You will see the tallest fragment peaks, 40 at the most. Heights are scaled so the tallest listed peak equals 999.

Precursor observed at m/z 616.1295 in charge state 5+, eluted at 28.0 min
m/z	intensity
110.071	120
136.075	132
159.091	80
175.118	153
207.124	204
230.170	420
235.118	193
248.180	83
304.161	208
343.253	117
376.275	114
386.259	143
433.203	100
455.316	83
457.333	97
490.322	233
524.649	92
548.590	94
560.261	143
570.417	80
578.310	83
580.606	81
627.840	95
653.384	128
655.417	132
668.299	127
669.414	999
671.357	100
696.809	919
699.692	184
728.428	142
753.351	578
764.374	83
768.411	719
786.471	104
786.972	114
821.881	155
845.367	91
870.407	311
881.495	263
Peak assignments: 175.118 (y1 +R) | 304.161 (y2 +E) | 433.203 (y3 +E) | 560.261 (y9^2) | 668.299 (y11^2 +SE) | 696.809 (y12^2 +G) | 753.351 (y13^2 +L) | 821.881 (y14^2 +H) | 870.407 (y15^2 +P) | 580.606 (y15^3) | 699.692 (y16^3 +K(+229.16)) | 343.253 (b1 +(+229.16)-I) | 490.322 (b2 +F) | 653.384 (b3 +Y) | 768.411 (b4 +D) | 881.495 (b5 +L) | 669.414 (b7^2 +VK(+229.16)) | 786.471 (b9^2 +PH) | 524.649 (b9^3) | 845.367 (y7-NH3) | 207.124 (int(PH-CO)) | 235.118 (int(PH)) | 455.316 (int(K(+229.16)P)) | 457.333 (int(VK(+229.16))) | 570.417 (int(LVK(+229.16))) | 110.071 (H immonium) | 136.075 (Y immonium) | 159.091 (W immonium) | 230.170 (intact tag) | 786.972 (b9^2 M+1)
Rank 1: (+229.16)-IFYDLVK(+229.16)PHLGSEWAGTRDEER
ID confidence: near certain
Alternative assignments: none
Mods: a TMT 6/10/11-plex tag on the N-terminus and a TMT 6/10/11-plex tag on K7
Explained intensity: 87%
Bond coverage: 15 of 21
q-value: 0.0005
Species: Chaetomium thermophilum
Neutral mass: 3075.611 Da

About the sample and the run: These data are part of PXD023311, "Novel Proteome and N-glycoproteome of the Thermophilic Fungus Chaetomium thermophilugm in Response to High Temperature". Organism of origin: Thermochaetoides thermophila. Sample conditions: strain: CGMCC 3.17990; material: mycelium; medium: CCM medium; time: 3 days growth; temperature: 30, 50 and 55 °C mixed in one TMT set; fraction: 12. Protein cleavage by trypsin. The peptide ions were fragmented by HCD; the mass spectrometer was Q Exactive Plus.